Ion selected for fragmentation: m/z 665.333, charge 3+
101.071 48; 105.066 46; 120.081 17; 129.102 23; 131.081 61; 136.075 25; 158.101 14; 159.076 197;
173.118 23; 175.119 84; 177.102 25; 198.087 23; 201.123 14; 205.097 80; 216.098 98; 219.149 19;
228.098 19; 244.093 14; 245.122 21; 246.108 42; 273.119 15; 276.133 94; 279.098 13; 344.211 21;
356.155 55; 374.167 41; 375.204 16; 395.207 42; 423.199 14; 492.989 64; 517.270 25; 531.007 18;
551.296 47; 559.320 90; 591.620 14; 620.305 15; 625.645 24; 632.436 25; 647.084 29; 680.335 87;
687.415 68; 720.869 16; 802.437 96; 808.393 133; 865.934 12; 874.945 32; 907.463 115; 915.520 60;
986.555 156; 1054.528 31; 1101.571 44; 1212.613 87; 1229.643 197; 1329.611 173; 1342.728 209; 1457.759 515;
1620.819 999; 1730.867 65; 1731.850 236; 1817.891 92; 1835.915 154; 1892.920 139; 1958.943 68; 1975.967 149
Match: TGSQYDIQDAIDKGLVDR
Certainty: 99%
Modifications: none | Theoretical neutral mass: 1992.9752 Da | Matched intensity: 74% | From protein: Desmoplakin (DSP, P15924) | Position in protein: 2524-2541 | Protein's organism: Homo sapiens | Observed mass: 1992.977 Da
Peaks accounted for:
m/z 175.12: y1
m/z 559.32: y5
m/z 687.42: y6
m/z 344.21: y6^2
m/z 802.44: y7
m/z 915.52: y8
m/z 986.56: y9
m/z 1101.57: y10
m/z 551.30: y10^2
m/z 1229.64: y11
m/z 1342.73: y12
m/z 1457.76: y13
m/z 1620.82: y14
m/z 874.95: y15^2
m/z 1835.92: y16
m/z 1892.92: y17
m/z 159.08: b2
m/z 246.11: b3
m/z 374.17: b4
m/z 273.12: y2-NH3
m/z 1212.61: y11-NH3
m/z 720.87: y13-NH3^2
m/z 1730.87: y15-H2O
m/z 1731.85: y15-NH3
m/z 865.93: y15-H2O^2
m/z 1817.89: y16-H2O
m/z 228.10: b3-H2O
m/z 356.16: b4-H2O
m/z 131.08: a2
m/z 198.09: internal SQ-H2O
m/z 216.10: internal SQ
m/z 244.09: internal QD
m/z 279.10: internal YD
m/z 101.07: imm. Q
m/z 136.08: imm. Y

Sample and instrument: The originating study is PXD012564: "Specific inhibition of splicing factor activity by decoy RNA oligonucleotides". Source species: Homo sapiens. Sample conditions: strain: HEK293; material: nuclear extract; extract: biotinylated RNA oligonucleotide pull-down. The peptides result from digestion with trypsin. The mass spectrometer was Q Exactive. Fragments with a clear isotope pattern were recalculated as singly charged ions.